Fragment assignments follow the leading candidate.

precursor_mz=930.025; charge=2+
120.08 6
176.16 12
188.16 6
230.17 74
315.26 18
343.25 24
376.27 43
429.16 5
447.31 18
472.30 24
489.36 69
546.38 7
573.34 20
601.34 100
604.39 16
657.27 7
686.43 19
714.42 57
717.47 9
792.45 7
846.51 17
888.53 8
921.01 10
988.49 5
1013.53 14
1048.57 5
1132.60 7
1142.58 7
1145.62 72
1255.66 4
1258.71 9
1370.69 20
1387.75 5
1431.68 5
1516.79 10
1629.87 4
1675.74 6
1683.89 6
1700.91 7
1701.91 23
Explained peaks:
376.27 → y1+ +K(+229.16)
489.36 → y2+ +L
604.39 → y3+ +D
717.47 → y4+ +I
846.51 → y5+ +E
1048.57 → y7+ +SD
1145.62 → y8+ +P
1258.71 → y9+ +I
1387.75 → y10+ +E
1516.79 → y11+ +E
343.25 → b1+ +(+229.16)-I
472.30 → b2+ +E
601.34 → b3+ +E
714.42 → b4+ +I
1013.53 → b7+ +PSD
1142.58 → b8+ +E
1255.66 → b9+ +I
1370.69 → b10+ +D
315.26 → a1+
573.34 → a3+
686.43 → a4+
921.01 → prec-H2O++
429.16 → internal PSDE
657.27 → internal PSDEID
230.17 → whole tag
Match: (+229.16)-IEEIPSDEIDLK(+229.16), 0.99
Modified residues: a TMT 6/10/11-plex tag on the N-terminus and a TMT 6/10/11-plex tag on K12; Formula: C77[13C]8H141N15[15N]2O28; Monoisotopic mass: 1858.0341 Da; Matched intensity: 84%; Cleavages seen: 10 of 11; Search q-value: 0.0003; Taxon: Nematostella vectensis

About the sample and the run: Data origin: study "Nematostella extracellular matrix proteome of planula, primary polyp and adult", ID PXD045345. The sample is from Nematostella vectensis. Conditions of this sample: material: decellularized mesoglea (extracellular matrix). The proteins were cleaved with trypsin. The mass spectrometer used for acquisition was Q Exactive.